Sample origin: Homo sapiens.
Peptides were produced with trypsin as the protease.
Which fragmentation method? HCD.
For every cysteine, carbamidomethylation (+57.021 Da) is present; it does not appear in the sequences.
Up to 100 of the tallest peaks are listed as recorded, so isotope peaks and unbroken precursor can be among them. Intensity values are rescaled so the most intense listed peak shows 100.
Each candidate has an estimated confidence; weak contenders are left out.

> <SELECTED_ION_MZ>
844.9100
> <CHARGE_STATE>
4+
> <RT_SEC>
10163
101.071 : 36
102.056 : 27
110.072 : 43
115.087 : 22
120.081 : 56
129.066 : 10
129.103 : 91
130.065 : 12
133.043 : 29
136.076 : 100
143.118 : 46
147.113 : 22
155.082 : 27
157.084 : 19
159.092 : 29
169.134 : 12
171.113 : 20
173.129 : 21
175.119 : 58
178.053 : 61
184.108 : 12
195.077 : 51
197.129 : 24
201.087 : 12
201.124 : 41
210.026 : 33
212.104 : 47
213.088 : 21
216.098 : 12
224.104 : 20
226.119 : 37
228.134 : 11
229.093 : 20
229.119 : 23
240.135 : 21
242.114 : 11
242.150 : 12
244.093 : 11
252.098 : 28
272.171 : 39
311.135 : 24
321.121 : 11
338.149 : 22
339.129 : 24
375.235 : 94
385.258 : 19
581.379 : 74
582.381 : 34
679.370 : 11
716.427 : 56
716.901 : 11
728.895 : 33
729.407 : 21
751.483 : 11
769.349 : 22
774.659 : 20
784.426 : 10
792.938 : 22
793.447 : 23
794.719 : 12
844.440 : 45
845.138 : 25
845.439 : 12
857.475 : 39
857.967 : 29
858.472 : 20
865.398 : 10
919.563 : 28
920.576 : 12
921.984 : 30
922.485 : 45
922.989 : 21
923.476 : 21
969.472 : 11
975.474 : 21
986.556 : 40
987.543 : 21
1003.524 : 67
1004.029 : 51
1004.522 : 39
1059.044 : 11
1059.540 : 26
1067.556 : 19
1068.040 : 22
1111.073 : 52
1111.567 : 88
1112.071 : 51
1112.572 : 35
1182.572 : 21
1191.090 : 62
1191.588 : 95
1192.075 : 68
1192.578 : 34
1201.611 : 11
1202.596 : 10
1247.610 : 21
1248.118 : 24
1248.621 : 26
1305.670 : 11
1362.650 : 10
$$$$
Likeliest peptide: NPGSVAENNLCSQYEEKVRPCIDLIDSLR
Confidence: secure
Chemical formula: C141H230N42O50S2; Precursor mass error: -2.3 ppm; Bonds covered: 16 of 28; From protein: Interferon-induced GTP-binding protein Mx1 (MX1, P20591); Location: 32-60
Interpreted peaks: 101.07 -> Imm-Q, 102.06 -> Imm-E, 133.04 -> Imm-C(cam), 136.08 -> Imm-Y, 175.12 -> y1, 184.11 -> a2, 195.08 -> b2-NH3, 212.10 -> b2, 224.10 -> int. PGS-H2O, 242.11 -> int. PGS, 252.10 -> b3-NH3, 338.15 -> b4-H2O, 339.13 -> b4-NH3, 375.24 -> y3, 679.37 -> y11++, 716.43 -> y6, 728.90 -> y12++, 769.35 -> b8, 784.43 -> y13-NH3++, 792.94 -> y13++, 793.45 -> y13++ 13C, 857.48 -> y14++, 865.40 -> b9-H2O, 921.98 -> y15++, 922.49 -> y15++ 13C, 922.99 -> y15++ 13C2, 1003.52 -> y16++, 1004.03 -> y16++ 13C, 1004.52 -> y16++ 13C2, 1059.04 -> y17-NH3++, 1059.54 -> y17-NH3++ 13C, 1067.56 -> y17++, 1111.07 -> y18++, 1111.57 -> y18++ 13C, 1112.07 -> y18++ 13C2, 1112.57 -> y18++ 13C3, 1182.57 -> y19-NH3++, 1191.09 -> y19++, 1191.59 -> y19++ 13C, 1201.61 -> y10, 1247.61 -> y20++, 1248.12 -> y20++ 13C, 1248.62 -> y20++ 13C2